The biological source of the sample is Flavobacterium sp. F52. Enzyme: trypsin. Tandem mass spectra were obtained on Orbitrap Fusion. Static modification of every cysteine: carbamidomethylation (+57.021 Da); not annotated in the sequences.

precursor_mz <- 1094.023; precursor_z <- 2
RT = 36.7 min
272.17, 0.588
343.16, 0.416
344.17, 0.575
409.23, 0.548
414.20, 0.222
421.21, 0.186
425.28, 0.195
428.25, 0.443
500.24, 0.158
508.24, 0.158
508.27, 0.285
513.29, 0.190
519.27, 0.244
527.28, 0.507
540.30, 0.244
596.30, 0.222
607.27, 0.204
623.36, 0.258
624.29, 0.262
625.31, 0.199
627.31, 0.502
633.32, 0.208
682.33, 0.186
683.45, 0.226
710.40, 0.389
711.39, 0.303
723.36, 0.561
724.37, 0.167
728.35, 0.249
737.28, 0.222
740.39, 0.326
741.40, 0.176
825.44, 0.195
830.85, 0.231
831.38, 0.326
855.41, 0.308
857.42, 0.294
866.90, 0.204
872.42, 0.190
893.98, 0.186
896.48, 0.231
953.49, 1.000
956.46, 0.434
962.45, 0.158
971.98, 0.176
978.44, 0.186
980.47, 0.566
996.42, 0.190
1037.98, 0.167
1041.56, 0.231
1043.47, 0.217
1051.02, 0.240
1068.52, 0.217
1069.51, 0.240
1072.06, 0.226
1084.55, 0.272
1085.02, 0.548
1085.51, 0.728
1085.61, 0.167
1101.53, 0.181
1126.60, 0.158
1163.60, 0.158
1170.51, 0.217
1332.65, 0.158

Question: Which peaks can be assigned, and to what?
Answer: 272.17: y2 | 343.16: b3 | 409.23: y3 | 414.20: DNIA internal | 527.28: b5 | 623.36: y5 | 624.29: b6-NH3 | 710.40: y6 | 723.36: b7-NH3 | 740.39: b7 | 855.41: b8 | 896.48: y7 | 953.49: y8 | 956.46: b9 | 1068.52: y9 | 1085.02: parent-H2O²⁺ | 1085.51: parent-NH3²⁺ | 1101.53: b10-H2O | 1332.65: y11

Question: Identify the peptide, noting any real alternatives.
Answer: {"LDNIANVDTYDGWSTIHPR": "98%"}

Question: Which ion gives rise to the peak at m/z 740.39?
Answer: Assignment for m/z 740.39: b7, i.e. the first 7 residues (LDNIANV), charge 1+.

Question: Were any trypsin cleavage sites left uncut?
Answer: There are none.

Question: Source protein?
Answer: TonB-dependent outer membrane receptor (NU08_0829, A0A444W2Q7, Flavobacterium anhuiense), residues 798 to 816 (other genes whose proteins hold it: 2).

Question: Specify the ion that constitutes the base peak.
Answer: The peak at m/z 953.49 comes from y8, that is, the last 8 residues (GWSTIHPR), charge 1+.